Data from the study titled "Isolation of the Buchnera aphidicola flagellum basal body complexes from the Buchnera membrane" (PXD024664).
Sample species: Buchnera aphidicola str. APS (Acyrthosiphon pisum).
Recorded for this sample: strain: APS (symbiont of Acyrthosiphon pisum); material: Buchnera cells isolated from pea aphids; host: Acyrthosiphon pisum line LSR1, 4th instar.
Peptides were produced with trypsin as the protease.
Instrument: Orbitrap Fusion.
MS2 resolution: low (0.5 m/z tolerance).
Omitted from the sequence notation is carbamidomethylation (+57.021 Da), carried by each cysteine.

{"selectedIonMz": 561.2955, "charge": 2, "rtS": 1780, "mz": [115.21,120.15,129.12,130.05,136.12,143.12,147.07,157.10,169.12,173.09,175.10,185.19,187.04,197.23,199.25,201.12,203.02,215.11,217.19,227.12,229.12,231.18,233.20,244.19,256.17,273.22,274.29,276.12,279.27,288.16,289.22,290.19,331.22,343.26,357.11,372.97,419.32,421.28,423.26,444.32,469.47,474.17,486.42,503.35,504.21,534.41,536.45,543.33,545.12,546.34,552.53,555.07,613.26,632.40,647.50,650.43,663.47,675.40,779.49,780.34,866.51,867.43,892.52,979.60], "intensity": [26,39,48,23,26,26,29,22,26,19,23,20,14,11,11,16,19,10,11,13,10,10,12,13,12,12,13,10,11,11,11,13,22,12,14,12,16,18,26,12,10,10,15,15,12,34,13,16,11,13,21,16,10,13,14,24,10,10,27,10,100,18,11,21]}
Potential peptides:
* AAISENLFEK [secure, 99%]
Formula: C50H80N12O17; Calculated mass: 1120.5764 Da; Explained intensity: 41%; Bond coverage: 8 of 9; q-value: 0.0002; Residues whose order the peaks leave open: none
Annotation: y7 = 866.51; y1-H2O = 129.12; imm F = 120.15; y1 = 147.07; y6 = 779.49; b2 = 143.12; y3 = 423.26; a2 = 115.21; y5 = 650.43; y8 = 979.60; precursor-H2O++ = 552.53; y7 iso1 = 867.43; y5-H2O = 632.40; y4 = 536.45; b4 = 343.26; b3 = 256.17; y2 = 276.12; y6 iso1 = 780.34